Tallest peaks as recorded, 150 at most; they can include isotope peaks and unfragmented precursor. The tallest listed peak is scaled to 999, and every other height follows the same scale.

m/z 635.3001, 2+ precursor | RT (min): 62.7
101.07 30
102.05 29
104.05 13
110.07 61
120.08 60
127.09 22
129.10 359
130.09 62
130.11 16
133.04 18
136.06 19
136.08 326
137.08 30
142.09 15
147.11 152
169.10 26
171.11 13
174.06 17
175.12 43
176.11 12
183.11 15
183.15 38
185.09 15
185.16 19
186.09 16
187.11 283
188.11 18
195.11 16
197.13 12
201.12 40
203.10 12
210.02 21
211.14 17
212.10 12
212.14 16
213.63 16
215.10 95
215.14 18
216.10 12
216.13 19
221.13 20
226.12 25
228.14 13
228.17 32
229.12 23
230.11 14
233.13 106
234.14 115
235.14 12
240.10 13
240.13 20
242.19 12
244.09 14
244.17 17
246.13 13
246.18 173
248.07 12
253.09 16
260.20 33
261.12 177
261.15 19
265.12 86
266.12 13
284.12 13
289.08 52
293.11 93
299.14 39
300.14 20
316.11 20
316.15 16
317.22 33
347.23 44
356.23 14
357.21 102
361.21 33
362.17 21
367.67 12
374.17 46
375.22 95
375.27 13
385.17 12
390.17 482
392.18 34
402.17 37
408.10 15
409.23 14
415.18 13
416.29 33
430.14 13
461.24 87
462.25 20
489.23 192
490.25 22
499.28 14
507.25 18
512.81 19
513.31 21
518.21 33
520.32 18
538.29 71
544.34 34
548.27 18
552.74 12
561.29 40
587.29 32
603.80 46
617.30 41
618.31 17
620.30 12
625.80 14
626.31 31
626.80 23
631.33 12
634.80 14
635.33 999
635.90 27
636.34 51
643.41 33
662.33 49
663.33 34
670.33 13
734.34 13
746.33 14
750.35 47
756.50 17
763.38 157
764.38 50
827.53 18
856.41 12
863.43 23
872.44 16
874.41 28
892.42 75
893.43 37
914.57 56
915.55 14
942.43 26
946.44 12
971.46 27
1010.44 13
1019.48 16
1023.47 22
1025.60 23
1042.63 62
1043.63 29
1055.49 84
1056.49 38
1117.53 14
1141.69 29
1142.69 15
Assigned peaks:
ion	m/z
y1 +K	147.11
y2 +V	246.18
y3 +D	361.21
y4 +E	490.25
y5 +A	561.29
y6 +T	662.33
y7 +T	763.38
y8 +E	892.42
y9 +Y	1055.49
b2 +DV	215.10
y1-H2O	129.10
y1-NH3	130.09
y2-H2O	228.17
y8-H2O	874.41
a2	187.11
internal AED	316.11
internal VYE-H2O	374.17
internal VYE	392.18
internal AEDV	415.18
imm(E)	102.05
imm(Y)	136.08
y1-H2O isotope	130.11
imm(Y) isotope	137.08
a2 isotope	188.11
y7 isotope	764.38
y8 isotope	893.43
y9 isotope	1056.49
Ranked matches:
1) DVYETTAEDVK, probability 90%
Molecular formula: C54H84N12O23
Monoisotopic mass: 1268.5772 Da
Explained intensity: 31%
Bond coverage: 9 of 10
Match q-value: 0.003
Specificity: one end was not made by the enzyme
Stretches of unproven order: D1-V2

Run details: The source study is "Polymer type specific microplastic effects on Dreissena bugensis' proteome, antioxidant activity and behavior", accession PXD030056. Species of origin: Dreissena rostriformis bugensis. Experimental condition: material: digestive gland. Digestion was done with trypsin. MS used: Q Exactive HF-X.